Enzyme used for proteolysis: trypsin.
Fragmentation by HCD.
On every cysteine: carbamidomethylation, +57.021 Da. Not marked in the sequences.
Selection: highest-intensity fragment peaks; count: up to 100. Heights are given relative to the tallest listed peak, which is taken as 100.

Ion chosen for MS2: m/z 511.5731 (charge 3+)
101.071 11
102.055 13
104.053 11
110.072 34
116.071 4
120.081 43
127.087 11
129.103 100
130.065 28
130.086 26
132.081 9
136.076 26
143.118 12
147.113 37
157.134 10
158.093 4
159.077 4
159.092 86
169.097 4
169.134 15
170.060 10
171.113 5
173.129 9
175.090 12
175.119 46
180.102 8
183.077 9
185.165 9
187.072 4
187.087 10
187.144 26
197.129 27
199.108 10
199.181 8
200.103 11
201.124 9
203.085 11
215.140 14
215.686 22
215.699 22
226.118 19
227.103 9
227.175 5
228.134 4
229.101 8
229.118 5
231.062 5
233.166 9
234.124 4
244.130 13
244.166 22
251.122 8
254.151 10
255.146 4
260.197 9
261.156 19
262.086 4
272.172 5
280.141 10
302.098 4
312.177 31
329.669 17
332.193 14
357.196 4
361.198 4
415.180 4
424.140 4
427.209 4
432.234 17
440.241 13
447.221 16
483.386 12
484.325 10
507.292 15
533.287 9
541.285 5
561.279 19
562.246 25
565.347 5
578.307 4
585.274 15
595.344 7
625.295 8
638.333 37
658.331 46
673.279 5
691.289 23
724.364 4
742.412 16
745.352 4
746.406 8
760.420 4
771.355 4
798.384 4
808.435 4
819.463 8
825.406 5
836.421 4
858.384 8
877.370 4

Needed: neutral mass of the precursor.
M = (m/z − 1.00728) × 3 = 1531.697 Da.

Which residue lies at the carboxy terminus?
Lysine, written K.

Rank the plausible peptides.
EGIKPMWEDDANK
How sure: confident

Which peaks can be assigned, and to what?
y1 +K = 147.113; y2 +N = 261.156; y3 +A = 332.193; y4 +D = 447.221; y5 +D = 562.246; y6 +E = 691.289; y7 +W = 877.370; b2 +EG = 187.072; y1-H2O = 129.103; y1-NH3 = 130.086; y2-NH3 = 244.130; y6-H2O = 673.279; b5-H2O = 507.292; b5-H2O^2 = 254.151; b6-H2O = 638.333; a1 = 102.055; a2 = 159.077; int DDA = 302.098; int KPM = 357.196; int PMW = 415.180; imm(M) = 104.053; imm(W) = 159.092

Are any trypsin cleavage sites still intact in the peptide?
No, none.